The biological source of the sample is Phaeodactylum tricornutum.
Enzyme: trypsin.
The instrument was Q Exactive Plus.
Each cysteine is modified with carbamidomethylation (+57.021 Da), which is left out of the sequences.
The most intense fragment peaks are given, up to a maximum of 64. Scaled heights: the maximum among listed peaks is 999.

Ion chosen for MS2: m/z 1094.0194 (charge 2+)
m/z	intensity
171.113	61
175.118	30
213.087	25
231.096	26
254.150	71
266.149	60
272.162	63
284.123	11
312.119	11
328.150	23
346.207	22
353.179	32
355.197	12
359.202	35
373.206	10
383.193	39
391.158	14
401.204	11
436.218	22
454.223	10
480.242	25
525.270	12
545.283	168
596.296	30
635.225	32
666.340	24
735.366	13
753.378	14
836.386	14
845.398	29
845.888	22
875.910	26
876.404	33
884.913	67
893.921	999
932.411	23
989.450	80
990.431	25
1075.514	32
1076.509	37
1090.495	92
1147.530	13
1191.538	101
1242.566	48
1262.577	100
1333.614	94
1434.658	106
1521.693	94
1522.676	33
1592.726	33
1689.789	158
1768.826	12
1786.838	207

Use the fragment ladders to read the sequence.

The uncharged mass of the precursor at m/z 1094.0194 (2+) is 2186.024 Da.

y ions read from the C-terminal end; the starting point is water plus a proton (19.018):
y1 175.118: +156.100 = R
y3 359.202: +184.084 = possibly P + S (order not shown)
y4 545.283: +186.081 = W
y ion 932.411: +387.128 = residues left unassigned
y ion 989.450: +57.039 = G
y ion 1090.495: +101.045 = T
y ion 1191.538: +101.043 = T
y ion 1262.577: +71.039 = A
y ion 1333.614: +71.037 = A
y ion 1434.658: +101.044 = T
y ion 1521.693: +87.035 = S
y ion 1592.726: +71.033 = A
y ion 1689.789: +97.063 = P
y ion 1786.838: +97.049 = P
What is left from the last y ion to MH+: 400.19 = residues left unassigned

b ladder as read from the N-terminus, with a proton (1.007) as the base:
b2 171.113: +170.106 = possibly A + V, or G + L/I (order not shown)
b3 272.162: +101.049 = T
b4 401.204: +129.042 = E
b ion 666.340: +265.136 = possibly H + K, or H + Q (order not shown)
b ion 753.378: +87.038 = S

Partial sequence: [gap 170.106]TEPPASTAATTG[gap 387.128]W[gap 184.084]R.

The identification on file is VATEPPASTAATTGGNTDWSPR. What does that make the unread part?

170.106 = VA (calculated 170.106)
387.128 = GNTD (calculated 387.139)
184.084 = SP (calculated 184.085)
The peptide's calculated mass is 2186.024 Da.

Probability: 99%
Annotation:
y18++	893.921
y18	1786.838
y4	545.283
y17	1689.789
y14	1434.658
y11	1191.538
y12	1262.577
y15	1521.693
y13	1333.614
y10	1090.495
y9	989.450
b3-H2O	254.150
y18-H2O++	884.913
b3	272.162
b2	171.113
int PPA	266.149
b4-H2O	383.193
y3	359.202
y16	1592.726
y1	175.118
y17++	845.398
int TE	231.096
int TE-H2O	213.087
b5-H2O	480.242
b7	666.340
y8	932.411
int TEP	328.150
y17-H2O++	836.386
b8	753.378
b8-H2O	735.366
y18-H2O	1768.826
int PPASTA	525.270
b4	401.204
a4	373.206